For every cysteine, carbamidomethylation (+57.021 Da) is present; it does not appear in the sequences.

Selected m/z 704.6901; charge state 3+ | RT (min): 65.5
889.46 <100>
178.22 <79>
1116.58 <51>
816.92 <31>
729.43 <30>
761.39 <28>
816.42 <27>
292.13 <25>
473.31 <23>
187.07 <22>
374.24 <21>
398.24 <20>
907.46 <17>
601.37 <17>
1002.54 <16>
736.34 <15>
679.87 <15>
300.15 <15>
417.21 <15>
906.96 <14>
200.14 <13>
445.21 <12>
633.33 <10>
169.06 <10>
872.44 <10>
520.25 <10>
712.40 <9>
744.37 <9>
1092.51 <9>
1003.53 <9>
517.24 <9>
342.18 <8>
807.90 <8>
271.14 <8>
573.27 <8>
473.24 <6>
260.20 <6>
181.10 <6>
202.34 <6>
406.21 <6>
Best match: EGLYQYK[+114.0429]NICQQVNIK, 99%
Formula: C92H146N26O29S
Calculated mass: 2111.0470 Da
Error: +0.7 ppm
Cleavages seen: 12 of 15
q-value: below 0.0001
Source protein: Eukaryotic translation initiation factor 3 subunit A (EIF3A, Q14152)
Residues: 69-84
Residues whose order the peaks leave open: E1-G2, Y4-Q5, I15-K16
Peak identities: y7 889.46, y9 1116.58, y12-NH3 2+ 816.92, y6 729.43, y11 2+ 761.39, internal-YQ 292.13, y4 473.31, b2 187.07, y3 374.24, y13 2+ iso1 907.46, y5 601.37, y8 1002.54, b6-H2O 736.34, y10 2+ 679.87, b3 300.15, y13 2+ 906.96, b4-H2O 445.21, internal-YK[+114.0429]NI 633.33, b2-H2O 169.06, y7-NH3 872.44, internal-YK[+114.0429]N 520.25, y6-NH3 712.40, b8-H2O 1092.51, internal-QVN 342.18, b5-H2O 573.27, y2 260.20, internal-YK[+114.0429] 406.21

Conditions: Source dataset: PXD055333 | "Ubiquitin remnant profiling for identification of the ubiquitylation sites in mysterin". The analysed material came from Homo sapiens. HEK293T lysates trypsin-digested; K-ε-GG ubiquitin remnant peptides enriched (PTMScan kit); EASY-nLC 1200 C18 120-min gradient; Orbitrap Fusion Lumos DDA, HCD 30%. Experimental condition: strain: HEK293T; material: cells; extract: K-ε-GG ubiquitin remnant peptide enrichment. Digestion protease: trypsin. Fragment spectra were generated by HCD and measured on Orbitrap Fusion Lumos.